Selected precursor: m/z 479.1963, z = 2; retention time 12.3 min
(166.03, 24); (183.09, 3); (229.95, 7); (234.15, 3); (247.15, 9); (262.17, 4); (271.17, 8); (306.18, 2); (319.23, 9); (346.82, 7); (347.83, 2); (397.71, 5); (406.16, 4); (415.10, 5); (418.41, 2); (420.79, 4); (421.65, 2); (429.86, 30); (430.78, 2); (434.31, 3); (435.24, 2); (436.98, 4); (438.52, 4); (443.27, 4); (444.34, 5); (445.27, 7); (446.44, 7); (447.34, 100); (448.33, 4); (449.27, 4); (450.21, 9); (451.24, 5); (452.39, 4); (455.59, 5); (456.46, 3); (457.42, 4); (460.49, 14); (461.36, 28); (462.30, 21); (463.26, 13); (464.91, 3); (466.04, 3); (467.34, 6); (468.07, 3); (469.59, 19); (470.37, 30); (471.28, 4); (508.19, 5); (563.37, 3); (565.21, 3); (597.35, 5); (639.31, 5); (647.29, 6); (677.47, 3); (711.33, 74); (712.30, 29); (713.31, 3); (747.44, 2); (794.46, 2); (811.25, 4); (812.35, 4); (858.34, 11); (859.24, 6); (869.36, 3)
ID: VM(ox)NM(ox)MGDK (confidence 0.80) / VM(ox)NMM(ox)GDK (confidence 0.15)
Too few site-determining ions to place the modification firmly.
Measured neutral mass: 956.378 Da
Assignments (best match): y2 at 262.17 | y3 at 319.23 | y4 at 450.21 | y5 at 597.35 | y6 at 711.33 | y7 at 858.34 | y7(2+) at 429.86 | b2 at 247.15 | b4 at 508.19 | b5 at 639.31 | b7 at 811.25 | prec-H2O(2+) at 470.37 | y6+i at 712.30 | y7+i at 859.24

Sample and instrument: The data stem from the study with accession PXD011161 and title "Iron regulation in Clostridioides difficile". Organism of origin: Clostridioides difficile 050-P50-2011. Recorded for this sample: material: cells (cytoplasmic proteome); genotype: wild type; treatment: high iron; dose: 15 µM iron; time: exponential growth phase; medium: Clostridium difficile minimal medium (CDMM). Peptides were generated by digestion with trypsin. The mass spectrometer used was LTQ Orbitrap Elite, with CID as the fragmentation method. Fragment m/z values are accurate only to about 0.5.